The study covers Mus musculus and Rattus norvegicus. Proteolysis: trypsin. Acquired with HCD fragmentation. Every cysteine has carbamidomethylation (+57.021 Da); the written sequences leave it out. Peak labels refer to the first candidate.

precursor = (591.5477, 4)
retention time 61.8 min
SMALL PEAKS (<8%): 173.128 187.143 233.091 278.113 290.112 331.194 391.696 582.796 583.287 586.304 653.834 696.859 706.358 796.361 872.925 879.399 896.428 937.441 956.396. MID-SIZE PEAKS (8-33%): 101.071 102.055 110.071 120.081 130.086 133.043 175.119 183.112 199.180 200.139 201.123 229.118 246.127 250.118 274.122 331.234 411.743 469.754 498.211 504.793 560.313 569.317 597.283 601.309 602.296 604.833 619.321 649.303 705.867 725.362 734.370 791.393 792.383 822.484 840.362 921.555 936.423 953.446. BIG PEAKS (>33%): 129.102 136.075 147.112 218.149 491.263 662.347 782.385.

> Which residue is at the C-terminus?
Lysine, symbol K.

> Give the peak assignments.
y1	147.11
y2	218.15
y3	331.23
y4	491.26
y5	619.32
y6	782.39
y6++	391.70
y7	896.43
y8	953.45
b7	822.48
b7++	411.74
b8	921.56
b9++	504.79
b10++	569.32
b11++	604.83
b12++	662.35
b13++	705.87
b14++	734.37
b15++	791.39
b16++	872.93
y1-H2O	129.10
y1-NH3	130.09
y2-H2O	200.14
y2-NH3	201.12
y5-NH3	602.30
y7-NH3	879.40
y8-NH3	936.42
b10-H2O++	560.31
b12-NH3++	653.83
b13-H2O++	696.86
b14-H2O++	725.36
int CI-CO	246.13
int NY-CO	250.12
int CI	274.12
int NY	278.11
Q immonium	101.07
E immonium	102.06
H immonium	110.07
C(cam) immonium	133.04
Y immonium	136.08
b13++ isotope	706.36
y8-NH3 isotope	937.44

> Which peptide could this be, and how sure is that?
KTLQITHVSEADSGNYQCIAK (99%)

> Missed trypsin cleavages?
Missed after K1; count 1.

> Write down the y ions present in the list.
y1, y2, y3, y4, y5, y6, y7 and y8.

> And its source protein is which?
Neuronal cell adhesion molecule (Nrcam, Q810U4, Mus musculus), residues 317 to 337.